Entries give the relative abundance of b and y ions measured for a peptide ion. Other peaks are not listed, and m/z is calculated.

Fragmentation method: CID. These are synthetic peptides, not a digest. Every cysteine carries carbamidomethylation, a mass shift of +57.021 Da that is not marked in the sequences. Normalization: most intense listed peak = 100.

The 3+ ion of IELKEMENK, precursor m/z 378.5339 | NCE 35
131.081; 1 [y2^2] / 147.113; 6 [y1] / 195.603; 2 [y3^2] / 243.134; 28 [b2] / 261.123; 12 [y4^2] / 261.156; 12 [y2]
307.181; 2 [b5^2] / 325.644; 3 [y5^2] / 356.218; 6 [b3] / 372.702; 95 [b6^2] / 389.692; 8 [y6^2] / 390.198; 8 [y3]
437.223; 22 [b7^2] / 446.234; 100 [y7^2] / 484.313; 3 [b4] / 494.244; 13 [b8^2] / 510.755; 96 [y8^2] / 521.239; 4 [y4]
613.356; 1 [b5] / 650.281; 8 [y5] / 744.396; 1 [b6] / 778.376; 1 [y6] / 873.439; 1 [b7] / 891.460; 1 [y7]

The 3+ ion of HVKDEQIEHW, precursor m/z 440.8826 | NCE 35
183.118; 1 [b3^2] / 205.097; 61 [y1] / 236.103; 1 [y3^2] / 237.135; 18 [b2] / 240.632; 3 [b4^2] / 292.645; 1 [y4^2]
305.153; 2 [b5^2] / 342.156; 12 [y2] / 356.674; 2 [y5^2] / 365.230; 3 [b3] / 369.182; 5 [b6^2] / 421.196; 8 [y6^2]
425.725; 26 [b7^2] / 471.199; 10 [y3] / 478.709; 1 [y7^2] / 480.257; 3 [b4] / 490.246; 9 [b8^2] / 542.757; 16 [y8^2]
558.775; 100 [b9^2] / 584.283; 16 [y4] / 592.291; 21 [y9^2] / 609.299; 4 [b5] / 712.341; 3 [y5] / 737.358; 2 [b6]
841.384; 1 [y6] / 850.442; 1 [b7] / 956.411; 1 [y7] / 979.484; 5 [b8] / 1084.506; 1 [y8]

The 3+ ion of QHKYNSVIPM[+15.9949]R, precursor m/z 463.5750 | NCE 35
175.119; 4 [y1] / 210.107; 10 [y3^2] / 266.649; 12 [y4^2] / 279.145; 1 [b4^2] / 316.183; 2 [y5^2] / 336.167; 2 [b5^2]
359.699; 1 [y6^2] / 379.683; 5 [b6^2] / 419.207; 100 [y3] / 429.217; 11 [b7^2] / 485.759; 10 [b8^2] / 498.253; 1 [y8^2]
532.291; 61 [y4] / 534.285; 2 [b9^2] / 557.283; 87 [b4] / 562.300; 8 [y9^2] / 607.803; 2 [b10^2] / 630.830; 9 [y10^2]
631.360; 15 [y5] / 671.326; 1 [b5] / 718.392; 3 [y6] / 758.358; 2 [b6] / 832.435; 1 [y7] / 970.510; 1 [b8]

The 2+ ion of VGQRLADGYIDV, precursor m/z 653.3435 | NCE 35
233.113; 9 [y2] / 285.156; 1 [b3] / 346.197; 7 [y3] / 370.706; 1 [b7^2] / 399.217; 1 [b8^2] / 441.257; 2 [b4]
480.749; 21 [b9^2] / 509.261; 2 [y4] / 511.269; 1 [y9^2] / 537.291; 18 [b10^2] / 554.341; 4 [b5] / 566.282; 4 [y5]
575.299; 2 [y10^2] / 594.804; 100 [b11^2] / 603.809; 2 [y11^2] / 625.378; 15 [b6] / 681.309; 3 [y6] / 740.405; 15 [b7]
752.346; 2 [y7] / 797.426; 5 [b8] / 865.430; 1 [y8] / 960.490; 42 [b9] / 1021.531; 1 [y9] / 1073.574; 36 [b10]
1149.590; 1 [y10] / 1188.601; 2 [b11] / 1206.611; 1 [y11]

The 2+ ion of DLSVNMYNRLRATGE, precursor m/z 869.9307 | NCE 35
306.130; 1 [y3] / 316.150; 1 [b3] / 377.167; 1 [y4] / 415.219; 1 [b4] / 458.752; 1 [y8^2] / 529.262; 1 [b5]
533.268; 3 [y5] / 540.283; 1 [y9^2] / 547.258; 1 [b9^2] / 603.800; 1 [b10^2] / 605.803; 1 [y10^2] / 646.352; 5 [y6]
660.302; 1 [b6] / 662.825; 1 [y11^2] / 681.851; 7 [b11^2] / 712.359; 2 [y12^2] / 717.370; 1 [b12^2] / 755.875; 5 [y13^2]
767.893; 1 [b13^2] / 796.404; 6 [b14^2] / 802.453; 1 [y7] / 812.417; 100 [y14^2] / 823.365; 1 [b7] / 916.496; 1 [y8]
937.408; 1 [b8] / 1079.559; 1 [y9] / 1093.510; 2 [b9] / 1206.594; 1 [b10] / 1210.600; 1 [y10] / 1324.643; 1 [y11]
1362.695; 1 [b11] / 1423.711; 1 [y12] / 1433.732; 1 [b12] / 1510.743; 1 [y13] / 1534.779; 1 [b13] / 1591.801; 1 [b14]

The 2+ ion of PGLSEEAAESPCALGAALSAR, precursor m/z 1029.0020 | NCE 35
333.188; 4 [y3] / 355.198; 1 [b4] / 446.272; 4 [y4] / 484.240; 5 [b5] / 495.263; 1 [y10^2] / 517.309; 7 [y5]
587.306; 1 [y12^2] / 588.346; 3 [y6] / 613.283; 8 [b6] / 645.368; 29 [y7] / 651.827; 1 [y13^2] / 684.320; 8 [b7]
687.346; 1 [y14^2] / 755.357; 11 [b8] / 758.452; 10 [y8] / 787.386; 1 [y16^2] / 829.489; 4 [y9] / 884.400; 35 [b9]
895.423; 1 [y18^2] / 951.965; 1 [y19^2] / 971.432; 30 [b10] / 980.476; 1 [y20^2] / 989.520; 5 [y10] / 1086.572; 100 [y11]
1173.604; 90 [y12] / 1228.515; 2 [b12] / 1299.552; 3 [b13] / 1302.647; 45 [y13] / 1373.684; 34 [y14] / 1412.636; 14 [b14]
1444.721; 24 [y15] / 1469.658; 2 [b15] / 1540.695; 6 [b16] / 1573.764; 11 [y16] / 1611.732; 4 [b17] / 1702.807; 4 [y17]
1724.816; 7 [b18] / 1789.839; 2 [y18] / 1811.848; 1 [b19] / 1882.885; 2 [b20] / 1902.923; 1 [y19] / 1959.944; 1 [y20]

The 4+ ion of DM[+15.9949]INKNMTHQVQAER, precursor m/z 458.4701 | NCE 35
152.584; 1 [y2^2] / 175.119; 11 [y1] / 188.103; 1 [y3^2] / 252.132; 3 [y4^2] / 263.070; 16 [b2] / 301.666; 7 [y5^2]
304.162; 9 [y2] / 309.649; 2 [b5^2] / 323.502; 7 [y8^3] / 365.696; 6 [y6^2] / 366.671; 9 [b6^2] / 367.182; 9 [y9^3]
367.832; 8 [b9^3] / 375.199; 44 [y3] / 376.154; 18 [b3] / 410.518; 7 [b10^3] / 432.191; 24 [b7^2] / 434.225; 72 [y7^2]
447.895; 18 [y11^3] / 482.715; 3 [b8^2] / 484.749; 45 [y8^2] / 485.909; 46 [y12^3] / 486.227; 52 [b12^3] / 490.197; 6 [b4]
503.257; 33 [y4] / 523.604; 100 [y13^3] / 550.269; 41 [y9^2] / 551.244; 17 [b9^2] / 572.615; 10 [y14^3] / 602.326; 8 [y5]
607.291; 27 [y10^2] / 615.274; 15 [b10^2] / 618.292; 9 [b5] / 664.808; 22 [b11^2] / 671.338; 3 [y11^2] / 728.360; 3 [y12^2]
728.837; 3 [b12^2] / 730.384; 4 [y6] / 732.334; 6 [b6] / 764.356; 1 [b13^2] / 858.419; 1 [y14^2] / 863.375; 1 [b7]
867.443; 1 [y7] / 964.423; 1 [b8] / 968.491; 1 [y8] / 1101.482; 1 [b9]

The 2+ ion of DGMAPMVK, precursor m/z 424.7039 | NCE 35
147.113; 10 [y1] / 173.056; 5 [b2] / 237.641; 1 [y4^2] / 246.181; 3 [y2] / 273.159; 1 [y5^2] / 304.096; 33 [b3]
338.680; 12 [y6^2] / 367.190; 6 [y7^2] / 375.133; 19 [b4] / 377.222; 1 [y3] / 472.186; 1 [b5] / 474.274; 50 [y4]
545.312; 100 [y5] / 603.227; 3 [b6] / 676.352; 16 [y6] / 702.295; 12 [b7] / 733.374; 1 [y7]